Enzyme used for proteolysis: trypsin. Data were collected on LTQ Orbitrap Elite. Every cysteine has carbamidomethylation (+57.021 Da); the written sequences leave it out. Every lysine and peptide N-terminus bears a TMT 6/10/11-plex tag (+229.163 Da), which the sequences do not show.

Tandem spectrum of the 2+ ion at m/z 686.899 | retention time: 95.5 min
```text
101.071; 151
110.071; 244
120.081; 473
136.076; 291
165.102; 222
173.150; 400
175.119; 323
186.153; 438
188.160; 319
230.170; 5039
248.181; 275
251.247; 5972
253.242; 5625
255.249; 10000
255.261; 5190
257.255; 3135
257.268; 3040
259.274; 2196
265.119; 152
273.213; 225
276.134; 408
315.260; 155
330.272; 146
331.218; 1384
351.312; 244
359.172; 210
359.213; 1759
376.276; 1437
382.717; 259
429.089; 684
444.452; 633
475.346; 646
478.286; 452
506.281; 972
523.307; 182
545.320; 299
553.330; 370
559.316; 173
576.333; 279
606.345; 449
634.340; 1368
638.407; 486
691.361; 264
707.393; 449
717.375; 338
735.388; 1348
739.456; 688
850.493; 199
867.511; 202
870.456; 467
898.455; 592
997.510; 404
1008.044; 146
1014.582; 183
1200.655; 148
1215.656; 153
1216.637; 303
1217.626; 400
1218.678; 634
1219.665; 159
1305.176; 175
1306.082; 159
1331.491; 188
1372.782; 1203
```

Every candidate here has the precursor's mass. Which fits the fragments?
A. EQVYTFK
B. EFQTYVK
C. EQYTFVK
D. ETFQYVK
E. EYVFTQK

Candidate B: EFQTYVK.

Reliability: high
Peak assignments: 101.071 = imm Q, 120.081 = imm F, 136.076 = imm Y, 230.170 = tag ion, 331.218 = a1, 359.213 = b1, 376.276 = y1, 475.346 = y2, 478.286 = a2, 506.281 = b2, 606.345 = a3, 634.340 = b3, 638.407 = y3, 707.393 = a4, 717.375 = b4-H2O, 735.388 = b4, 739.456 = y4, 850.493 = y5-NH3, 867.511 = y5, 870.456 = a5, 898.455 = b5, 997.510 = b6, 1014.582 = y6, 1372.782 = p